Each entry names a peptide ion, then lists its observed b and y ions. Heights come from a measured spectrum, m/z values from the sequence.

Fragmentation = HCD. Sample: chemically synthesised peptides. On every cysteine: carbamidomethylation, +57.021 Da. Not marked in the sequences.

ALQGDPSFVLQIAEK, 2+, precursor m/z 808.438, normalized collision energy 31
(147.1128 5) y1; (185.1284 21) b2; (276.1554 5) y2; (313.1870 14) b3
(347.1925 16) y3; (370.2085 5) b4; (460.2766 14) y4; (485.2354 9) b5
(566.3240 10) y10^2; (588.3351 13) y5; (701.4192 25) y6; (716.3776 5) y13^2
(800.4876 15) y7; (915.4570 2) b9; (947.5560 13) y8; (1028.5411 4) b10
(1034.5880 9) y9; (1131.6409 100) y10; (1246.6677 9) y11; (1303.6892 35) y12
(1431.7478 4) y13

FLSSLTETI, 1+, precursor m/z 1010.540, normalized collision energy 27
(132.1019 9) y1; (233.1496 34) y2; (261.1598 100) b2; (348.1918 67) b3
(435.2238 87) b4; (463.2399 31) y4; (548.3079 82) b5; (576.3239 27) y5
(649.3555 78) b6; (663.3560 18) y6; (750.3880 43) y7; (778.3981 75) b7
(879.4458 58) b8

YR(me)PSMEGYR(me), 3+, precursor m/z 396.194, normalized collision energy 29
(189.1346 50) y1; (205.1133 2) y3^2; (259.6397 2) b4^2; (325.1600 6) b5^2
(334.1874 17) b2; (352.1979 16) y2; (389.6812 2) b6^2; (409.2194 100) y3
(418.1920 2) b7^2; (512.2557 6) y8^2; (518.2722 69) b4; (538.2620 75) y4
(649.3126 30) b5; (669.3025 5) y5; (756.3345 5) y6; (778.3552 2) b6

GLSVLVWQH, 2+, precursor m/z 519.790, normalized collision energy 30
(156.0768 44) y1; (171.1128 42) b2; (258.1448 36) b3; (284.1353 23) y2
(341.6872 6) y5^2; (357.2133 13) b4; (470.2146 71) y3; (470.2973 6) b5
(569.2831 68) y4; (682.3671 100) y5; (781.4355 20) y6; (868.4676 42) y7

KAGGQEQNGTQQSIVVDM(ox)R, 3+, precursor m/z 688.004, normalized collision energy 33
(175.1190 13) y1; (200.1394 6) b2; (257.1608 2) b3; (314.1823 4) b4
(322.1544 43) y2; (435.7068 4) b9^2; (437.1813 21) y3; (442.2408 6) b5
(486.2307 6) b10^2; (536.2497 58) y4; (635.3181 100) y5; (657.8053 6) b13^2
(682.3354 11) y12^2; (699.3420 21) b7; (748.4022 30) y6; (813.3849 6) b8
(835.4342 45) y7; (870.4064 13) b9; (963.4928 26) y8; (971.4541 19) b10
(1091.5514 4) y9; (1099.5127 13) b11

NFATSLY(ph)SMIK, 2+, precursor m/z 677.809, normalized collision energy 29
(147.1128 5) y1; (262.1186 75) b2; (333.1557 44) b3; (434.2034 3) b4
(478.2694 5) y4; (721.2990 30) y5; (834.3831 24) y6; (921.4152 59) y7
(1022.4628 100) y8; (1093.4999 95) y9

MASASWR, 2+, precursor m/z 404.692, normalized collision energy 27
(175.1190 5) y1; (203.0849 21) b2; (290.1169 4) b3; (361.1983 2) y2
(448.2303 13) y3; (519.2674 14) y4; (606.2994 100) y5; (677.3365 58) y6

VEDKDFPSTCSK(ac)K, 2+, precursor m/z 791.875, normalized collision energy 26
(147.1128 6) y1; (229.1183 4) b2; (317.2183 5) y2; (404.2504 4) y3
(472.2402 5) b4; (564.2810 4) y4; (587.2672 26) b5; (620.3055 21) y10^2
(665.3287 4) y5; (677.8190 59) y11^2; (734.3356 45) b6; (742.3403 25) y12^2
(752.3607 9) y6; (849.4135 100) y7; (996.4819 50) y8; (1111.5088 43) y9
(1179.4987 3) b10; (1354.6307 5) y11

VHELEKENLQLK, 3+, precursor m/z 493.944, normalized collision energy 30
(147.1128 35) y1; (237.1346 100) b2; (240.1343 9) b4^2; (260.1969 28) y2
(366.1772 37) b3; (388.2554 12) y3; (433.2243 5) b7^2; (436.7636 19) y7^2
(479.2613 12) b4; (490.2458 5) b8^2; (546.7878 7) b9^2; (557.8270 30) y9^2
(608.3038 21) b5; (610.8171 5) b10^2; (615.3824 37) y5; (622.3483 95) y10^2
(690.8777 47) y11^2; (744.4250 42) y6; (872.5200 21) y7; (1001.5626 9) y8
(1114.6466 7) y9